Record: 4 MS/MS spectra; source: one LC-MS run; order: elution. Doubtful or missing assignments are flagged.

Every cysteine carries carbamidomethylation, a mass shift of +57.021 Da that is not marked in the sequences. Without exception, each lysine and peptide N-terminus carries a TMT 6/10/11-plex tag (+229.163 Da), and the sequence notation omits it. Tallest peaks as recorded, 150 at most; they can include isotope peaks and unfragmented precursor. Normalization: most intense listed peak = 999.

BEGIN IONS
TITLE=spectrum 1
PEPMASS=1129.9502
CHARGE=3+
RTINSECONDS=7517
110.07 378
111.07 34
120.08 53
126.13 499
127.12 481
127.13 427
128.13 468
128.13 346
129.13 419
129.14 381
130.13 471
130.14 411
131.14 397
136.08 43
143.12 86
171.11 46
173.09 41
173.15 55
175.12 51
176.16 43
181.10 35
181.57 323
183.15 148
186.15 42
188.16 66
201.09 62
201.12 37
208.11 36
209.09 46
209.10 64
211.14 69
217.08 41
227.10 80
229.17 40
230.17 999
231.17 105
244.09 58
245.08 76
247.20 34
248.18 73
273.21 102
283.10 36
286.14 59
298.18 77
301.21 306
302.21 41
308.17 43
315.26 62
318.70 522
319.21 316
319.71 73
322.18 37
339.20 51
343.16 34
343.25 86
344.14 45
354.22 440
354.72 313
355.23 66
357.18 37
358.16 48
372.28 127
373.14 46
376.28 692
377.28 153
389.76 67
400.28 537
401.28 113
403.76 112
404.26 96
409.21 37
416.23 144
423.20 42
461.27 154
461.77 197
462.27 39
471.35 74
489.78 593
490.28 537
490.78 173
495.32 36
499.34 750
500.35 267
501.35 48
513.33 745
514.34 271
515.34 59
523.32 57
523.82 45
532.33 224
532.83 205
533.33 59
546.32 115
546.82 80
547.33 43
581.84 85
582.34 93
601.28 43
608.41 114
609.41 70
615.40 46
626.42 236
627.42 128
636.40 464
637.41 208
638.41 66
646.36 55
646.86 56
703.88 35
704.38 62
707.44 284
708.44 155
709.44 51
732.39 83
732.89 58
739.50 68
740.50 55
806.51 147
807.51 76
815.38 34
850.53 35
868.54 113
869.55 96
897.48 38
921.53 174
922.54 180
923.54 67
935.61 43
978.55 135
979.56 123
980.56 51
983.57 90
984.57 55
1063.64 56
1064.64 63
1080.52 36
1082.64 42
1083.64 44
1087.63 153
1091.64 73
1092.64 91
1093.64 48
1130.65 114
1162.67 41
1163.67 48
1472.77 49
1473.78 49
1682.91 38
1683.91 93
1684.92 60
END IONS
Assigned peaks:
- imm(H), 110.07
- imm(H) isotope, 111.07
- reporter ion, 126.13
- reporter ion, 127.12
- reporter ion, 127.13
- reporter ion, 128.13
- reporter ion, 128.13
- reporter ion, 129.13
- reporter ion, 129.14
- reporter ion, 130.13
- reporter ion, 130.14
- reporter ion, 131.14
- internal AV-CO, 143.12
- internal AV, 171.11
- internal AE-CO, 173.09
- internal PL-CO, 183.15
- internal AE, 201.09
- internal LS, 201.12
- internal HA, 209.10
- internal PL, 211.14
- internal SE, 217.08
- cleaved tag, 230.17
- cleaved tag isotope, 231.17
- internal EN(+0.98), 245.08
- a_1, 273.21
- internal AVD, 286.14
- internal PLS, 298.18
- b_1, 301.21
- b_1 isotope, 302.21
- internal VHA, 308.17
- b_4++, 318.70
- b_4++ isotope, 319.21
- b_4++ 2nd isotope, 319.71
- internal IQP, 339.20
- internal AVDG, 343.16
- internal EVD, 344.14
- b_5++, 354.22
- b_5++ isotope, 354.72
- b_5++ 2nd isotope, 355.23
- internal DGIA, 357.18
- internal DEL, 358.16
- a_2, 372.28
- internal AEN(+0.98)G, 373.14
- y_1, 376.28
- y_1 isotope, 377.28
- b_2, 400.28
- b_2 isotope, 401.28
- b_6++, 403.76
- b_6++ isotope, 404.26
- internal HAVD, 423.20
- b_7++, 461.27
- b_7++ isotope, 461.77
- b_7++ 2nd isotope, 462.27
- a_3, 471.35
- b_8++, 489.78
- b_8++ isotope, 490.28
- b_8++ 2nd isotope, 490.78
- y_2-H2O, 495.32
- b_3, 499.34
- b_3 isotope, 500.35
- b_3 2nd isotope, 501.35
- y_2, 513.33
- y_2 isotope, 514.34
- y_2 2nd isotope, 515.34
- b_9++, 546.32
- b_9++ isotope, 546.82
- b_9++ 2nd isotope, 547.33
- b_10++, 581.84
- b_10++ isotope, 582.34
- internal PLSSSE, 601.28
- y_3-H2O, 608.41
- y_3-H2O isotope, 609.41
- y_3, 626.42
- y_3 isotope, 627.42
- b_4, 636.40
- b_4 isotope, 637.41
- b_4 2nd isotope, 638.41
- b_11++, 646.36
- b_11++ isotope, 646.86
- b_12++, 703.88
- b_12++ isotope, 704.38
- b_5, 707.44
- b_5 isotope, 708.44
- b_5 2nd isotope, 709.44
- b_13++, 732.39
- b_13++ isotope, 732.89
- y_4, 739.50
- y_4 isotope, 740.50
- b_6, 806.51
- b_6 isotope, 807.51
- y_5-H2O, 850.53
- y_5, 868.54
- y_5 isotope, 869.55
- y_14-NH3++, 897.48
- b_7, 921.53
- b_7 isotope, 922.54
- b_7 2nd isotope, 923.54
- b_8, 978.55
- b_8 isotope, 979.56
- b_8 2nd isotope, 980.56
- y_6, 983.57
- y_6 isotope, 984.57
- a_9, 1063.64
- a_9 isotope, 1064.64
- y_7, 1082.64
- y_7 isotope, 1083.64
- b_9, 1091.64
- b_9 isotope, 1092.64
- b_9 2nd isotope, 1093.64
- b_10, 1162.67
- b_10 isotope, 1163.67
- y_11, 1472.77
- y_11 isotope, 1473.78
- y_13, 1682.91
- y_13 isotope, 1683.91
- y_13 2nd isotope, 1684.92
Proposed peptide: AVVHAVDGIAEN(+0.98)GIQPLSSSEVDELIHK with an M+1 precursor
Reliability: 0.55
Runners-up: AVVHAVDGIAENGIQPLSSSEVDELIHK with an M+2 precursor (0.35)

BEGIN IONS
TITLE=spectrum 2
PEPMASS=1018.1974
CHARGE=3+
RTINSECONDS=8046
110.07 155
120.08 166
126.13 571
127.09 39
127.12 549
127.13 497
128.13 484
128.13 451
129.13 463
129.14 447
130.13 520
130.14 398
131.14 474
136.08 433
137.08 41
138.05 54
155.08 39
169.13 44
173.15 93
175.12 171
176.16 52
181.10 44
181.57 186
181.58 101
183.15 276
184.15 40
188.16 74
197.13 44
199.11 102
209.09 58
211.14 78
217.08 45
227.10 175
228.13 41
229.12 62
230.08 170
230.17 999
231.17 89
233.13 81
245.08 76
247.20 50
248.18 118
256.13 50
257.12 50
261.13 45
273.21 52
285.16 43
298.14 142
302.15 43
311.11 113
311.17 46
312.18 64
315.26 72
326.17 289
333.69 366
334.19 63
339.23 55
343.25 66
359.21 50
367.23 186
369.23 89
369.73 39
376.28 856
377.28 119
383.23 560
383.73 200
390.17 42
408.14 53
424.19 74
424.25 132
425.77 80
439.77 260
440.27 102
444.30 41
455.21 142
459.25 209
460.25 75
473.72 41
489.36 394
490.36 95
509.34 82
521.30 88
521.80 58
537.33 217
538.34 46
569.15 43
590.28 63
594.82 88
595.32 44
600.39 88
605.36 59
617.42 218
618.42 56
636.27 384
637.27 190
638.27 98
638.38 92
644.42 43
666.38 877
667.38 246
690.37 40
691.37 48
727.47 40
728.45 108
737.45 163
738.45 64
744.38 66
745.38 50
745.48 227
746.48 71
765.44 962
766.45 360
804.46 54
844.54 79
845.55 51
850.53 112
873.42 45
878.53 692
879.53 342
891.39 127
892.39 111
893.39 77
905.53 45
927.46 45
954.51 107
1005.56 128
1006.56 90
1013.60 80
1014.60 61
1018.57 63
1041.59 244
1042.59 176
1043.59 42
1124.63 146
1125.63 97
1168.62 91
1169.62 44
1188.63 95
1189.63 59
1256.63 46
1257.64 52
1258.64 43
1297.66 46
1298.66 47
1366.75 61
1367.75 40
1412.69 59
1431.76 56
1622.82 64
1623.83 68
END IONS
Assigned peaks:
- imm(H), 110.07
- reporter ion, 126.13
- reporter ion, 127.12
- reporter ion, 127.13
- reporter ion, 128.13
- reporter ion, 128.13
- reporter ion, 129.13
- reporter ion, 129.14
- reporter ion, 130.13
- reporter ion, 130.14
- reporter ion, 131.14
- imm(Y), 136.08
- imm(Y) isotope, 137.08
- internal PI-CO, 183.15
- internal PI-CO isotope, 184.15
- internal EP-CO, 199.11
- internal EP-H2O, 209.09
- internal PI, 211.14
- internal DE-CO, 217.08
- internal EP, 227.10
- internal EV, 229.12
- cleaved tag, 230.17
- cleaved tag isotope, 231.17
- internal M(+15.99)I-CO, 233.13
- internal DE, 245.08
- internal M(+15.99)I, 261.13
- internal YM(+15.99), 311.11
- internal PID, 326.17
- b_4++, 333.69
- b_4++ isotope, 334.19
- a_1, 339.23
- b_1, 367.23
- y_1, 376.28
- y_1 isotope, 377.28
- b_5++, 383.23
- b_5++ isotope, 383.73
- internal M(+15.99)IE, 390.17
- internal DEY, 408.14
- internal IYM(+15.99), 424.19
- b_2, 424.25
- b_6++, 439.77
- b_6++ isotope, 440.27
- internal EPID, 455.21
- y_2, 489.36
- y_2 isotope, 490.36
- a_3, 509.34
- b_7++, 521.30
- b_7++ isotope, 521.80
- b_3, 537.33
- b_3 isotope, 538.34
- b_8++, 594.82
- b_8++ isotope, 595.32
- y_3-NH3, 600.39
- y_3, 617.42
- y_3 isotope, 618.42
- a_4, 638.38
- b_4, 666.38
- b_4 isotope, 667.38
- y_4-H2O, 728.45
- a_5, 737.45
- a_5 isotope, 738.45
- b_5, 765.44
- b_5 isotope, 766.45
- a_6, 850.53
- b_6, 878.53
- b_6 isotope, 879.53
- y_6, 1005.56
- y_6 isotope, 1006.56
- a_7, 1013.60
- a_7 isotope, 1014.60
- b_7, 1041.59
- b_7 isotope, 1042.59
- b_7 2nd isotope, 1043.59
- b_8-CH4SO, 1124.63
- b_8-CH4SO isotope, 1125.63
- y_7, 1168.62
- y_7 isotope, 1169.62
- b_8, 1188.63
- b_8 isotope, 1189.63
- y_8, 1297.66
- y_8 isotope, 1298.66
- b_10-CH4SO, 1366.75
- b_10-CH4SO isotope, 1367.75
- y_9, 1412.69
- y_11, 1622.82
- y_11 isotope, 1623.83
Proposed peptide: HGLEVIYM(+15.99)IEPIDEYCVQ(+0.98)QLK
Reliability: 0.30

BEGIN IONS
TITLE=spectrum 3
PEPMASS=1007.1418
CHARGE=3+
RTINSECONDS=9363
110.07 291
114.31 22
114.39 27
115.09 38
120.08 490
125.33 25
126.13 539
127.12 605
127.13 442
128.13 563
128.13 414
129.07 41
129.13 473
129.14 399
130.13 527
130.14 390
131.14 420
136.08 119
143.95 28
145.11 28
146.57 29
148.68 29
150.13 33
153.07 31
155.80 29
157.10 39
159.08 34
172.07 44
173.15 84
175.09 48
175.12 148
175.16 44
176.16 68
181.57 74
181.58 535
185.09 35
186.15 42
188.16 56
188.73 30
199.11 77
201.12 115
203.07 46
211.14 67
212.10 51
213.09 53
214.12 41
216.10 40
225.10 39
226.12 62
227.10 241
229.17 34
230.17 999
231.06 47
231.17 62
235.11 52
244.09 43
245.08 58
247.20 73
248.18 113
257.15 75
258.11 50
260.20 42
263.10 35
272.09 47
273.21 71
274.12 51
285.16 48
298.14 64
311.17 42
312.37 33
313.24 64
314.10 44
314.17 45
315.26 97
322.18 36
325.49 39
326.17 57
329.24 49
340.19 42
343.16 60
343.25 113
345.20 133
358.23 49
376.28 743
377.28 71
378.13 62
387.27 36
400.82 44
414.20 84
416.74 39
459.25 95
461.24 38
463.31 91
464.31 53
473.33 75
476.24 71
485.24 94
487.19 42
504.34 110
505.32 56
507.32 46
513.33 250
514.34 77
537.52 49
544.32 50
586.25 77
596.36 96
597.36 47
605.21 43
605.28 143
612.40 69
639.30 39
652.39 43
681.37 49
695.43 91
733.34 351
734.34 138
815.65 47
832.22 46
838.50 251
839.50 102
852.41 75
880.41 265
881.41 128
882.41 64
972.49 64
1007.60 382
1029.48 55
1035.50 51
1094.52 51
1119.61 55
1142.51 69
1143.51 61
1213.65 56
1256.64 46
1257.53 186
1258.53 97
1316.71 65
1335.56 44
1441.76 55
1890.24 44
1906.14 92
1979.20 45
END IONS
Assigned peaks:
- imm(H), 110.07
- imm(F), 120.08
- reporter ion, 126.13
- reporter ion, 127.12
- reporter ion, 127.13
- reporter ion, 128.13
- reporter ion, 128.13
- reporter ion, 129.13
- reporter ion, 129.14
- reporter ion, 130.13
- reporter ion, 130.14
- reporter ion, 131.14
- cleaved tag, 230.17
- cleaved tag isotope, 231.17
- internal PEV, 326.17
- b_1, 345.20
- y_1, 376.28
- y_1 isotope, 377.28
- internal FDD, 378.13
- b_2, 476.24
- y_2, 513.33
- y_2 isotope, 514.34
- b_3, 605.28
- y_3, 612.40
- b_4, 733.34
- b_4 isotope, 734.34
- y_5, 838.50
- y_5 isotope, 839.50
- a_5, 852.41
- b_5, 880.41
- b_5 isotope, 881.41
- b_5 2nd isotope, 882.41
- b_7, 1142.51
- b_7 isotope, 1143.51
- b_8, 1257.53
- b_8 isotope, 1258.53
Proposed peptide: DMEQFFDDLSDSFSGTEPEVHK with an M+1 precursor
Reliability: 0.99

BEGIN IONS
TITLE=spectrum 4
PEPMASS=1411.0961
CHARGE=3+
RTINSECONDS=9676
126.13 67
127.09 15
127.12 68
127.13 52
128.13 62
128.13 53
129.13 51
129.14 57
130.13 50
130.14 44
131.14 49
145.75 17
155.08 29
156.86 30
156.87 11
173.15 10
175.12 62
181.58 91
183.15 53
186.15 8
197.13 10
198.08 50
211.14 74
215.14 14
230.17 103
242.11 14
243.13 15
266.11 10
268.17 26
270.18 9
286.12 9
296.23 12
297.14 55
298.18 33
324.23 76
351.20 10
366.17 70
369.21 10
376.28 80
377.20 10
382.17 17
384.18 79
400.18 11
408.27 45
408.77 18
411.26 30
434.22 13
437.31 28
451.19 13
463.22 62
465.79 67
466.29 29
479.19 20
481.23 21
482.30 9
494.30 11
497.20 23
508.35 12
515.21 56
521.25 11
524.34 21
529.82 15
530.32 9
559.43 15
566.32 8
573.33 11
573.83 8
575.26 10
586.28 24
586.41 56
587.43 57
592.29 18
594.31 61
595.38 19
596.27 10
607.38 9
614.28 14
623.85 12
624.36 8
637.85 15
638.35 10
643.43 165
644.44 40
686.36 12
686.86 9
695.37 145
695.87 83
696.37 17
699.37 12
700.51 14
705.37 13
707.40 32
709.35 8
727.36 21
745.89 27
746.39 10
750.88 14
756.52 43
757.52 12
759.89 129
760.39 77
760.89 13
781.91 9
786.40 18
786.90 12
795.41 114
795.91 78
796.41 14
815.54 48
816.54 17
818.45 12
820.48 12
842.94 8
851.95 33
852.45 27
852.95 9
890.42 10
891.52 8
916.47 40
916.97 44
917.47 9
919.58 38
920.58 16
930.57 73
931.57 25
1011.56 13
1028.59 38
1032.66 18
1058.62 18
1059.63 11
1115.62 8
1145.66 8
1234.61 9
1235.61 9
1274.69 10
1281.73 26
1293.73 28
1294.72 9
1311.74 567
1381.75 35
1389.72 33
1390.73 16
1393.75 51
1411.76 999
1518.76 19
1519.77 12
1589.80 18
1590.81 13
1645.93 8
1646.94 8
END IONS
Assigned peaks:
- reporter ion, 126.13
- reporter ion, 127.12
- reporter ion, 127.13
- reporter ion, 128.13
- reporter ion, 128.13
- reporter ion, 129.13
- reporter ion, 129.14
- reporter ion, 130.13
- reporter ion, 130.14
- reporter ion, 131.14
- cleaved tag, 230.17
- internal PGS, 242.11
- internal GPL, 268.17
- internal MPG, 286.12
- internal PLI, 324.23
- y_1, 376.28
- internal PGSGT, 400.18
- b_3++, 408.27
- b_3++ isotope, 408.77
- b_4++, 465.79
- b_4++ isotope, 466.29
- internal PGSGTD, 515.21
- b_5++, 529.82
- b_5++ isotope, 530.32
- a_1, 559.43
- b_6++, 573.33
- b_6++ isotope, 573.83
- y_3, 586.41
- b_1, 587.43
- b_7++, 637.85
- b_7++ isotope, 638.35
- y_4, 643.43
- y_4 isotope, 644.44
- b_8-H2O++, 686.36
- b_8-H2O++ isotope, 686.86
- b_8++, 695.37
- b_8++ isotope, 695.87
- b_8++ 2nd isotope, 696.37
- b_2, 700.51
- b_9-H2O++, 750.88
- y_5, 756.52
- y_5 isotope, 757.52
- b_9++, 759.89
- b_9++ isotope, 760.39
- b_9++ 2nd isotope, 760.89
- b_10-H2O++, 786.40
- b_10-H2O++ isotope, 786.90
- b_10++, 795.41
- b_10++ isotope, 795.91
- b_10++ 2nd isotope, 796.41
- b_3, 815.54
- b_3 isotope, 816.54
- b_11-H2O++, 842.94
- b_11++, 851.95
- b_11++ isotope, 852.45
- b_11++ 2nd isotope, 852.95
- b_12++, 916.47
- b_12++ isotope, 916.97
- b_12++ 2nd isotope, 917.47
- y_6, 919.58
- y_6 isotope, 920.58
- b_4, 930.57
- b_4 isotope, 931.57
- y_7, 1032.66
- b_5, 1058.62
- b_5 isotope, 1059.63
- b_6, 1145.66
- b_7, 1274.69
- b_8, 1389.72
- b_8 isotope, 1390.73
- b_9, 1518.76
- b_9 isotope, 1519.77
- b_10, 1589.80
- b_10 isotope, 1590.81
- y_14, 1645.93
- y_14 isotope, 1646.94
Proposed peptide: KLDDQSEDEALELEGPLIMPGSGTDVLYIGPLK with an M+1 precursor
Reliability: 0.99

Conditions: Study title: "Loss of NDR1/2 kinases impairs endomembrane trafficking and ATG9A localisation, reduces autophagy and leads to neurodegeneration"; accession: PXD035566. Sample origin: Mus musculus. The study asks how loss of the kinases NDR1 and NDR2 in neurons affects brain proteostasis, endocytosis and autophagy. Hippocampi from five neuron-specific Ndr1/2 double knockout mice and five control littermates at postnatal day 20 were TMT 10-plex labelled and analysed for total proteome and phosphoproteome. Only two runs are deposited: one high-pH fraction of the total proteome acquired with two fragmentation methods. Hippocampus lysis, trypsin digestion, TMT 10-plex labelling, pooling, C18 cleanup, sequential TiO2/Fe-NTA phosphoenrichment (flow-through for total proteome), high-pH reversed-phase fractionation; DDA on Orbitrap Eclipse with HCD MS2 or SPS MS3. Recorded for this sample: strain: C57BL/6J background; material: hippocampus; time: postnatal day 20; extract: total proteome (phospho-enrichment flow-through), high-pH reversed-phase fraction; tmt mix: 5 control and 5 Ndr1/2 double knockout hippocampi; fraction: high-pH fraction 4. Protein digestion was performed with trypsin. Fragmentation: HCD; instrument: Orbitrap Eclipse.